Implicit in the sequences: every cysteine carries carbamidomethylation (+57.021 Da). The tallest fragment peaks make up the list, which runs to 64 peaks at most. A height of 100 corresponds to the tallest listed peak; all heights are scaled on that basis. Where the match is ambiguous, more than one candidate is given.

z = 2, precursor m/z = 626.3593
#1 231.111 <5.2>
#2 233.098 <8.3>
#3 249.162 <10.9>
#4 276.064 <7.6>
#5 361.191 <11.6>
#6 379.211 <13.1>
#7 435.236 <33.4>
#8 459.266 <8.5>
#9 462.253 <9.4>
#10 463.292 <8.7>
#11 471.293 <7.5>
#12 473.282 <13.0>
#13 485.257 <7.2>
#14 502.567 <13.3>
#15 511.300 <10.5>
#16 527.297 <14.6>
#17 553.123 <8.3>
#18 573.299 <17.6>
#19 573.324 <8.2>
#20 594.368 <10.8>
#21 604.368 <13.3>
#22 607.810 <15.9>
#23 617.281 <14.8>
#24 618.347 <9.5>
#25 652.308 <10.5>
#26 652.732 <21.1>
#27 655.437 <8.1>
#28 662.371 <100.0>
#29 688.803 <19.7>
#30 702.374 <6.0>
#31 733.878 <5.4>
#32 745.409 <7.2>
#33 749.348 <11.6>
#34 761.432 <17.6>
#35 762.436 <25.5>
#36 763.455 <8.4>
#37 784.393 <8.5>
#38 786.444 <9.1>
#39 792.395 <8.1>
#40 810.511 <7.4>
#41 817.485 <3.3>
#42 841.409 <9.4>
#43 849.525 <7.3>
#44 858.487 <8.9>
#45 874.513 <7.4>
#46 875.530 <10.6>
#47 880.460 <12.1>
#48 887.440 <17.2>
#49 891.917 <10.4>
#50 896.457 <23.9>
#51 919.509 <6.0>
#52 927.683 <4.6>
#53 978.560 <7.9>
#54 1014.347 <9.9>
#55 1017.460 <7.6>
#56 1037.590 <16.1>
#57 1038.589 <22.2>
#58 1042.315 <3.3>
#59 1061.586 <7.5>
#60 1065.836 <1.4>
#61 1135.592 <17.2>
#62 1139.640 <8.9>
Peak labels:
m/z 435.236: y3
m/z 473.282: b4-H2O
m/z 662.371: y5
m/z 761.432: y6
m/z 817.485: b7
m/z 874.513: y7
m/z 1037.590: y8
Putative peptide: LTYLVNLLM[+15.9949]R
Certainty: 99%
PTMs: oxidation on M9
Neutral mass: 1250.704 Da

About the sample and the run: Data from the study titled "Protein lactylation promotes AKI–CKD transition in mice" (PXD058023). Material from Mus musculus was analysed. Experimental condition: material: kidney. The proteins had been digested by trypsin. The instrument was timsTOF Pro. Charge deconvolution was applied to those fragments whose charge was readable.